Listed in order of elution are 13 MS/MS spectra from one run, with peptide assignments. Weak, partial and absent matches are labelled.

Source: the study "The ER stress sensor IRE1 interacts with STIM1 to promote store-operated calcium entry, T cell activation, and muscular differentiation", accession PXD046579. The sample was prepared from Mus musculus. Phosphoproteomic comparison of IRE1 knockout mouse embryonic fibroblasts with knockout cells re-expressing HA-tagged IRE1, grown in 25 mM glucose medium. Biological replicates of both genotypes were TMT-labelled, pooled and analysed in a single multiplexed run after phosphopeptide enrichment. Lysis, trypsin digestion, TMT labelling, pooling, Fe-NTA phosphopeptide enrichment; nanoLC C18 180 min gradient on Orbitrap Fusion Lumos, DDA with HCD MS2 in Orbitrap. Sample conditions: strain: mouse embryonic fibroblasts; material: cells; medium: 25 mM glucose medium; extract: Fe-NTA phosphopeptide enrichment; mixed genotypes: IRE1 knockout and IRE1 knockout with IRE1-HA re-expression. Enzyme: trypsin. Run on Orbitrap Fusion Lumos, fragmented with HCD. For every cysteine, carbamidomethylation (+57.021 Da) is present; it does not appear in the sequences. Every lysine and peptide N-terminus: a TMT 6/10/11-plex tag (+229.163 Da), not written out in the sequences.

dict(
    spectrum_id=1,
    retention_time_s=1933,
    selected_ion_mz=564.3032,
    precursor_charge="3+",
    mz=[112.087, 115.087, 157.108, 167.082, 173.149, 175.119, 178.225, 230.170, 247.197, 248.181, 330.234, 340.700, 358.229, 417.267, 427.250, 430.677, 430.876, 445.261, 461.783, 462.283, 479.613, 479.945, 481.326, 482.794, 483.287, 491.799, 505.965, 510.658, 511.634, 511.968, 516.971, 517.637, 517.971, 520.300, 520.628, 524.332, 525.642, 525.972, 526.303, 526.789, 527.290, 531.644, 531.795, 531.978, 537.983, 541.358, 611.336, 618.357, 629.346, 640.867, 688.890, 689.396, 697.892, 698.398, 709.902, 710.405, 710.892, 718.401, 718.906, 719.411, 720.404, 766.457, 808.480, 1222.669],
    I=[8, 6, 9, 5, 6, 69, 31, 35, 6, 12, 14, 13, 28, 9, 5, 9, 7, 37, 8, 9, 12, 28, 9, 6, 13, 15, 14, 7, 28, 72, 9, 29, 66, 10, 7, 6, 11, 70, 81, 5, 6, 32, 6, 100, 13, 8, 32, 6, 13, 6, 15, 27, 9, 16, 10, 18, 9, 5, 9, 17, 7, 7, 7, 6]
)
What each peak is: imm(R-NH3) at 112.087; y1-H2O at 157.108; y1 at 175.119; intact tag at 230.170; a1 at 330.234; b1 at 358.229; a2 at 417.267; b2-H2O at 427.250; b2 at 445.261; y8-H3PO4++ at 482.794; y4-NH3 at 524.332; b8-H3PO4++ at 526.789; b8-H3PO4++ 13C at 527.290; precursor-H3PO4+++ at 531.644; y4 at 541.358; b4-H2O at 611.336; y11-H3PO4++ at 618.357; b4 at 629.346; b11-H3PO4++ at 709.902
Best match: QSPSPS(+79.97)TRPIRR
Conf.: 55%
Other possibilities: QSPSPST(+79.97)RPIRR (20%); QSPS(+79.97)PSTRPIRR (15%)
From protein: Serine/arginine repetitive matrix protein 1 (Srrm1, Q52KI8)
Observed mass: 1689.888 Da

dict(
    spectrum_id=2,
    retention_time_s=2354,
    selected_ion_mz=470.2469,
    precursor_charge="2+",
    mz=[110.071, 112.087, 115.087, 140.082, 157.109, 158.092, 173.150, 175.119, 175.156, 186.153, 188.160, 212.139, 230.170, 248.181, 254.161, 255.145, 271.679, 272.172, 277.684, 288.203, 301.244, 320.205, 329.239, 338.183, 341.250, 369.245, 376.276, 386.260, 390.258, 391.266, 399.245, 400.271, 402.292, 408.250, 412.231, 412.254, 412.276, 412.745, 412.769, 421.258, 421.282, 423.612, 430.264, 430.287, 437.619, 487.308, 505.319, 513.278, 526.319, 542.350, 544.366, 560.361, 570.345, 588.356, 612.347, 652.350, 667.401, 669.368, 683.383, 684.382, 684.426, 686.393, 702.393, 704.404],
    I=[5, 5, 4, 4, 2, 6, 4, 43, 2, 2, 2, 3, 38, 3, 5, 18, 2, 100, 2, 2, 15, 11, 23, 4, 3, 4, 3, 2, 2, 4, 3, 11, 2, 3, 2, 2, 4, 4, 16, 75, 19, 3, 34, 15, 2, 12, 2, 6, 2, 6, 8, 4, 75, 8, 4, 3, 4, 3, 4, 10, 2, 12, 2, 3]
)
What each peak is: -
Best match: unidentified
Observed mass: 938.479 Da

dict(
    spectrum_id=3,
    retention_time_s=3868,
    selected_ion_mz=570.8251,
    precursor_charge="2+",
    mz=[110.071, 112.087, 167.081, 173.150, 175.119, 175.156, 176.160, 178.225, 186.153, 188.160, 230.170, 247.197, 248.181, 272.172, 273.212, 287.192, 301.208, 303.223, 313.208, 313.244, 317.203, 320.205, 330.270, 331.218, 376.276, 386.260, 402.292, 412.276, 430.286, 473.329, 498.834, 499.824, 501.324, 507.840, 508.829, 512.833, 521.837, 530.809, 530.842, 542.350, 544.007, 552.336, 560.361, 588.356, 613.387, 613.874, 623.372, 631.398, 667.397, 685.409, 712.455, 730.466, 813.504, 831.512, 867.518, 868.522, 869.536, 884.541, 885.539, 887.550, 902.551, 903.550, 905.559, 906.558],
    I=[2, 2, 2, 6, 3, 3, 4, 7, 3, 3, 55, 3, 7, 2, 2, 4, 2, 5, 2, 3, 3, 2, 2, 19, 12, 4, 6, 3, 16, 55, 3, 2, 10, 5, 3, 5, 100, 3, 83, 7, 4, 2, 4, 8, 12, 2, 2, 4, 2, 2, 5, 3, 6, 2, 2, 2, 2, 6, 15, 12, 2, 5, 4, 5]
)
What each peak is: -
Best match: no confident match
Observed mass: 1139.636 Da

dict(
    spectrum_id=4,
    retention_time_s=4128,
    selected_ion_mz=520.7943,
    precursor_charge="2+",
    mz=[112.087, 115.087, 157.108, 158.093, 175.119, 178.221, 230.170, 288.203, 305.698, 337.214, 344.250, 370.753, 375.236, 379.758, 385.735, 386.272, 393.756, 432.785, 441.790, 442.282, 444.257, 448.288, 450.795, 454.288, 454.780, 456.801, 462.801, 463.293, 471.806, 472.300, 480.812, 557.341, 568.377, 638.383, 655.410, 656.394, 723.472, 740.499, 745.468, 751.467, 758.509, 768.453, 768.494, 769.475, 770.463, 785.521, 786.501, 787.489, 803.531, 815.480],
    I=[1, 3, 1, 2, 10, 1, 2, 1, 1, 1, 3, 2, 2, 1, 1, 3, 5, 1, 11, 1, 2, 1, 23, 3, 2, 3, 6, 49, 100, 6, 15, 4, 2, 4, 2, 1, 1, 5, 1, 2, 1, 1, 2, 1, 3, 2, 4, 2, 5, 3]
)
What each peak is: imm(R-NH3) at 112.087; y1-H2O at 157.108; y1-NH3 at 158.093; y1 at 175.119; intact tag at 230.170; b4 at 638.383
Best match: AIHSNNR
Conf.: 30%
Observed mass: 1039.574 Da

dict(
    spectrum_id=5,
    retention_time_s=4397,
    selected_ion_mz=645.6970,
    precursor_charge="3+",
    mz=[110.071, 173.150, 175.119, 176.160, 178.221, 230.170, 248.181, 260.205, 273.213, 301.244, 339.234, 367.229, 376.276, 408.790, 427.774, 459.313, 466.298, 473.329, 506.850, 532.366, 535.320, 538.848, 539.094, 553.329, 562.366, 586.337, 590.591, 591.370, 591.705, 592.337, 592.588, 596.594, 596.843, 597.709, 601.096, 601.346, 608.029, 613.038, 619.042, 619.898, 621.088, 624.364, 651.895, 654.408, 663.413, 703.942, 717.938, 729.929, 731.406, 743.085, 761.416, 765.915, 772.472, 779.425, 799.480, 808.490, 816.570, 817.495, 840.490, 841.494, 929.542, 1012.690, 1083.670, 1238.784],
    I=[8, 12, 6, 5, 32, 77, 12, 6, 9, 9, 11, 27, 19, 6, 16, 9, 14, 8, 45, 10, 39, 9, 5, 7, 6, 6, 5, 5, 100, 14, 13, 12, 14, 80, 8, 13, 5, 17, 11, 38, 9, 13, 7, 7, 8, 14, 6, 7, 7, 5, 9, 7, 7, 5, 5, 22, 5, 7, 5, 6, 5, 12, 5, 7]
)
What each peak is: imm(H) at 110.071; intact tag at 230.170; a1 at 339.234; b1 at 367.229; y1 at 376.276; y2-CH4SO at 459.313; b2 at 466.298; y5-CH4SO++ at 506.850; b3-H3PO4 at 535.320; y5++ at 538.848; precursor-H3PO4+++ at 613.038; y7-CH4SO++ at 619.898; precursor-CH4SO+++ at 624.364; y7++ at 651.895; b5-H3PO4 at 761.416; y3-CH4SO at 816.570; y5-CH4SO at 1012.690; y7-CH4SO at 1238.784
Best match: HVS(+79.97)PEPVKM(+15.99)K
Conf.: 70%
Observed mass: 1934.069 Da

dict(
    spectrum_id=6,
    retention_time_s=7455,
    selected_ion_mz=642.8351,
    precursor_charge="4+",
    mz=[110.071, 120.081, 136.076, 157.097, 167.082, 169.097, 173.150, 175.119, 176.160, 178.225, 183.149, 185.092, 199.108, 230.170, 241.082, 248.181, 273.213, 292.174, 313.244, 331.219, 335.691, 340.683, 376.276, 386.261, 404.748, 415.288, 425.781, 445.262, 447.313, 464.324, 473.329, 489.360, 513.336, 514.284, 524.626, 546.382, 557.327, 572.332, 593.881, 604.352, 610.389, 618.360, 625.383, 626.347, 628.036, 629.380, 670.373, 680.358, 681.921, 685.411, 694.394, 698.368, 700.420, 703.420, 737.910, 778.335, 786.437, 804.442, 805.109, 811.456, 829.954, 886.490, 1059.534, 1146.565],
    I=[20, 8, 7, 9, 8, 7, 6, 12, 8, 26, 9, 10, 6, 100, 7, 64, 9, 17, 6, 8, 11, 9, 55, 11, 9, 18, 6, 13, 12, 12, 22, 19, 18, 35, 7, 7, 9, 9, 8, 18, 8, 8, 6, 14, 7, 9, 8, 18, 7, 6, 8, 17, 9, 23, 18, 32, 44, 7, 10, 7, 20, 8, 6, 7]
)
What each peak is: -
Best match: no peptide assigned
Observed mass: 2567.311 Da

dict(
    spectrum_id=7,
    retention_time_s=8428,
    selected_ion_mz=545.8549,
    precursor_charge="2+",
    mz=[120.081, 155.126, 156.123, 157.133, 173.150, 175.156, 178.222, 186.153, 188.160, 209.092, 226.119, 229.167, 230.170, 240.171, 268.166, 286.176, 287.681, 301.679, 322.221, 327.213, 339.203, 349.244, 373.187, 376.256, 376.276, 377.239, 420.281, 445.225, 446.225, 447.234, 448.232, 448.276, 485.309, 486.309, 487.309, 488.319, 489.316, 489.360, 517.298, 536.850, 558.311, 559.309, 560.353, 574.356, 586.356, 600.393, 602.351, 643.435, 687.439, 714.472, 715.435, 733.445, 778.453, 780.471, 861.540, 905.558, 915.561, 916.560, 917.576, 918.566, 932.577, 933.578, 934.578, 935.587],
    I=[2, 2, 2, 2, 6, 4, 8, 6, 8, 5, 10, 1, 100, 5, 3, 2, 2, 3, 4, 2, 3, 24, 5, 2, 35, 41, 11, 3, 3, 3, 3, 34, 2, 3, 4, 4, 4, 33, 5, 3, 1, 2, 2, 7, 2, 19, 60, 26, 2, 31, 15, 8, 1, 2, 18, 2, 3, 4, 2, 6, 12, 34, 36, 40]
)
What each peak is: -
Best match: no peptide assigned
Observed mass: 1089.695 Da

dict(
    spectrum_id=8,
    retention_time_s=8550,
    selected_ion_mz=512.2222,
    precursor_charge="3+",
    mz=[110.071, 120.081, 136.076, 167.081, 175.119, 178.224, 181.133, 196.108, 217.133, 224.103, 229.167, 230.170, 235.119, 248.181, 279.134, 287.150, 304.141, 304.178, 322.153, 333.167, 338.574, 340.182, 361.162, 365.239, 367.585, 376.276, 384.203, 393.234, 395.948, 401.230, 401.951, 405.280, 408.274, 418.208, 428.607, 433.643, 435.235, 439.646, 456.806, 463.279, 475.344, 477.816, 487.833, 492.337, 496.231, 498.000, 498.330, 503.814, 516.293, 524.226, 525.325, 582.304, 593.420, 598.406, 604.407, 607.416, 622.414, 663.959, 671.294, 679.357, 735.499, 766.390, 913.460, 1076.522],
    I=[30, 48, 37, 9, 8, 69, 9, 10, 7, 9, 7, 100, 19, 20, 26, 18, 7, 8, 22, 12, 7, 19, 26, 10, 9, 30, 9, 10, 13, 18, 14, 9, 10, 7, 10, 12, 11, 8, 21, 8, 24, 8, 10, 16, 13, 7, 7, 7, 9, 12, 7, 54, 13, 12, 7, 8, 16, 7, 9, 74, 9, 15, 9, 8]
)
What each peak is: -
Best match: not identified
Observed mass: 1533.645 Da

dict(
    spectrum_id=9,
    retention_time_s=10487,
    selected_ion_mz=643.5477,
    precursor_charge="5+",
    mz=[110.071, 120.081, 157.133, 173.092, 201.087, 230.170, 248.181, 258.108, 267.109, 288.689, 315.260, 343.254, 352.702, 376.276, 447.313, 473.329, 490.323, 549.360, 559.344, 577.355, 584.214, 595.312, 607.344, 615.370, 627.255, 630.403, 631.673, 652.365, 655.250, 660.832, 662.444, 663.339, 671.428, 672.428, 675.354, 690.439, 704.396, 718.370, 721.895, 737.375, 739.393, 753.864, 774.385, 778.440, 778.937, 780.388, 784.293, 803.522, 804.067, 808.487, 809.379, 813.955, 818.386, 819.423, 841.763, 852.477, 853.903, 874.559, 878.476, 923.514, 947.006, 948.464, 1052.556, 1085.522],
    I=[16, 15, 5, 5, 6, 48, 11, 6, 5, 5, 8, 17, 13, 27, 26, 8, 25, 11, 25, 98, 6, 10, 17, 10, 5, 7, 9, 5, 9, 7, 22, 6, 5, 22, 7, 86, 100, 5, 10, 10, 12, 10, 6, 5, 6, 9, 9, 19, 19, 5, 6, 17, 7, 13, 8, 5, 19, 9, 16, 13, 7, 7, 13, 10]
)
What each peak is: imm(H) at 110.071; imm(F) at 120.081; internal-AE-CO at 173.092; internal-AE at 201.087; intact tag at 230.170; internal-AEG at 258.108; internal-HE at 267.109; a1 at 315.260; b1 at 343.254; y4++ at 352.702; y1 at 376.276; y2 at 447.313; b2 at 490.323; a3 at 549.360; b3-H2O at 559.344; b3 at 577.355; y3 at 607.344; y12+++ at 631.673; a4 at 662.444; internal-EAIK at 671.428; b4-H2O at 672.428; y13+++ at 675.354; b4 at 690.439; y4 at 704.396; y14+++ at 718.370; y8++ at 721.895; y15+++ at 737.375; internal-KHED at 739.393; y9++ at 778.440; y9++ 13C at 778.937; y16+++ at 780.388; b5 at 803.522; y17+++ at 804.067; y10++ at 813.955; y5 at 819.423; y18+++ at 841.763; b6 at 874.559; y11++ at 878.476; y12++ at 947.006; y6 at 948.464; y7 at 1085.522
Best match: IFSIIAEGEMHEAIKHEDPCAK isolated at M+1
Conf.: 90%
Mods: only the fixed ones
Observed mass: 3212.702 Da (M+1 peak)

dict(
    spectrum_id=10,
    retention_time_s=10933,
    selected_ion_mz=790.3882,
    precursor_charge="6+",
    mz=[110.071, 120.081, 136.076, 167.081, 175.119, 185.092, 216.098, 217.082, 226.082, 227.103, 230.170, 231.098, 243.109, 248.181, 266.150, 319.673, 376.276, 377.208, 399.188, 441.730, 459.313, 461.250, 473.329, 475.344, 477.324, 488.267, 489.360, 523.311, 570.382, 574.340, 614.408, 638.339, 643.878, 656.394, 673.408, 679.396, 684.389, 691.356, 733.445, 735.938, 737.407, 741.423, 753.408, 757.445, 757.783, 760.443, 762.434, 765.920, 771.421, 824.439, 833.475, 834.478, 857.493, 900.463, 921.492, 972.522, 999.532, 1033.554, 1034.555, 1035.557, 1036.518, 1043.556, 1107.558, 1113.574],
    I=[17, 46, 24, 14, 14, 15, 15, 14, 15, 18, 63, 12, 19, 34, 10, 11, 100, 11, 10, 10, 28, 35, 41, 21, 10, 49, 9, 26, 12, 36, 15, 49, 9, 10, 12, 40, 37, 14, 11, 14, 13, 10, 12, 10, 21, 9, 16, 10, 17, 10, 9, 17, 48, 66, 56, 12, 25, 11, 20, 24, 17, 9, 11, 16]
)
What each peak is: -
Best match: no peptide assigned
Observed mass: 4736.286 Da

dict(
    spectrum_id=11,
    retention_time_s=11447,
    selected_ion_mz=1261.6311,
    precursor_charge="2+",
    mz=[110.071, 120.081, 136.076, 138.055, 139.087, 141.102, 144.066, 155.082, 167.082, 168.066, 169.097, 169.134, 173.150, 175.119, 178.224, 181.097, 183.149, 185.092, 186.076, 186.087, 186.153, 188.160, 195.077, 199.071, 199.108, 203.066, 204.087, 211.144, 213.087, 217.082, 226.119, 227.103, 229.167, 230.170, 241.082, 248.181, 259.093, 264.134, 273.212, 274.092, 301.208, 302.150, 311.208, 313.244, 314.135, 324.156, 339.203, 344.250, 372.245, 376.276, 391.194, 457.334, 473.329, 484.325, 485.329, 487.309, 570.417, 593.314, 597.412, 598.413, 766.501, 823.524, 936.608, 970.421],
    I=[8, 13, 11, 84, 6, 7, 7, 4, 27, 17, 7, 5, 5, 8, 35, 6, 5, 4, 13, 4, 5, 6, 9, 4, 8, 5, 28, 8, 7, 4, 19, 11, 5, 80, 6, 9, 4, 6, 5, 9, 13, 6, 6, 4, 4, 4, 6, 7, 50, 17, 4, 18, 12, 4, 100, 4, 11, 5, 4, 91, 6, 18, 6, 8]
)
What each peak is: imm(F) at 120.081; y1 at 175.119; intact tag at 230.170; a1 at 273.212; b1 at 301.208; a2 at 344.250; b2 at 372.245; a3 at 457.334; b3 at 485.329; a4 at 570.417; b4 at 598.413
Best match: AALLWNQRECGFETPM(+15.99)PTR
Conf.: 30%
Observed mass: 2521.248 Da

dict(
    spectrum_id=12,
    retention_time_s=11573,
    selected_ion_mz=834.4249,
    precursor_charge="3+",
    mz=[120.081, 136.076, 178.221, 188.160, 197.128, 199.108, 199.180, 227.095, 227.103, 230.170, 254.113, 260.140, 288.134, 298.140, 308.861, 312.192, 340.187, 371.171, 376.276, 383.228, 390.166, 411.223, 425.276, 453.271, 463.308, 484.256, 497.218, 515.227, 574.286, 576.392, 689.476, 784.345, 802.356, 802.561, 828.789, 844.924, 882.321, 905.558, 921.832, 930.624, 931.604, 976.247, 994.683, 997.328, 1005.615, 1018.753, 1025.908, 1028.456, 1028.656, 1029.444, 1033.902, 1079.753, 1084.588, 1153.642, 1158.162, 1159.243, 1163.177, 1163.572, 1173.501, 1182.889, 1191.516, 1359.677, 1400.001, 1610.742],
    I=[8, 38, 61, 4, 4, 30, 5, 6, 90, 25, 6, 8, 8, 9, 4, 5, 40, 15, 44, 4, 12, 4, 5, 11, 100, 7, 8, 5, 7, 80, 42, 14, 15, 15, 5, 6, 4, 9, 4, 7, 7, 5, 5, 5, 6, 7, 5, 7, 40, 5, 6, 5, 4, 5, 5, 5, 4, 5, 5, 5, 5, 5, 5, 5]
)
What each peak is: -
Best match: no confident match
Observed mass: 2500.253 Da

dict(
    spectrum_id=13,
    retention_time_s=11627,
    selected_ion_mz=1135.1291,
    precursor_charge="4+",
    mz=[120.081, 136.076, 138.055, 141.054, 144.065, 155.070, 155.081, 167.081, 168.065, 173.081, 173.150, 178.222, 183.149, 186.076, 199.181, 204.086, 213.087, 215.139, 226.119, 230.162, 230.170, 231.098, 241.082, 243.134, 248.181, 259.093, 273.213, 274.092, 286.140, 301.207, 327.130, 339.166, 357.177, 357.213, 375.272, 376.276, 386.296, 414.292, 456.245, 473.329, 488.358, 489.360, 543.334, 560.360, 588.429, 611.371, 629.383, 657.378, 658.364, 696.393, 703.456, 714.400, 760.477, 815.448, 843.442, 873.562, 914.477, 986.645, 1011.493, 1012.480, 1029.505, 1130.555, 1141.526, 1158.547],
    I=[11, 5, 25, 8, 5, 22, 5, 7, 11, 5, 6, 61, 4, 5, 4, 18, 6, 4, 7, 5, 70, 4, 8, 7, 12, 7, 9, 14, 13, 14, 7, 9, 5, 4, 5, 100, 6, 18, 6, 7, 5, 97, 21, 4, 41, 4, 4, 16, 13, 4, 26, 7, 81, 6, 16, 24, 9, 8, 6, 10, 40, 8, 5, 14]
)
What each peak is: -
Best match: none found
Observed mass: 4536.487 Da